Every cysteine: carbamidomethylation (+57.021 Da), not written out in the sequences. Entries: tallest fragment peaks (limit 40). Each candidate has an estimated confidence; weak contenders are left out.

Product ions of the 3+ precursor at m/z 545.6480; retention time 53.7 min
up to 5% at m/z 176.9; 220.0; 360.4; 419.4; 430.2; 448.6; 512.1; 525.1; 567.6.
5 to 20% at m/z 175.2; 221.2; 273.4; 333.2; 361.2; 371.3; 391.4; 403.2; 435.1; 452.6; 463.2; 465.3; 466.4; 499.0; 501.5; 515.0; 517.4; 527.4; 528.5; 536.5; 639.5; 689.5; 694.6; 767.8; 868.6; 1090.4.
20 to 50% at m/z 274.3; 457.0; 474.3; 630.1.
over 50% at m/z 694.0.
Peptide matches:
1. TFQYVKPLLAAEVR: 0.99
Modifications: none | Elemental formula: C77H123N19O20 | Theoretical neutral mass: 1633.9192 Da | Share of listed intensity explained: 64% | Bond coverage: 9 of 13 | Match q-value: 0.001 | Specificity: one end was not made by the enzyme
Peaks accounted for: {"175.2": "y1", "274.3": "y2", "403.2": "y3", "474.3": "y4", "273.4": "y5++", "868.6": "y8", "435.1": "y8++", "499.0": "y9++", "333.2": "y9+++", "630.1": "y11++", "694.0": "y12++", "463.2": "y12+++", "639.5": "b5", "527.4": "y5-H2O", "528.5": "y5-NH3", "221.2": "a2"}

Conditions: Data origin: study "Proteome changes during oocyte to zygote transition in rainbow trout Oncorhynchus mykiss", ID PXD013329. The sample was sourced from Oncorhynchus mykiss. Experimental condition: material: egg; extract: 1% SDS lysate, in-gel trypsin digest. Cleavage enzyme: trypsin. Instrument = LTQ Orbitrap Elite; fragmentation = CID. Expect fragment mass errors of up to 0.5 m/z.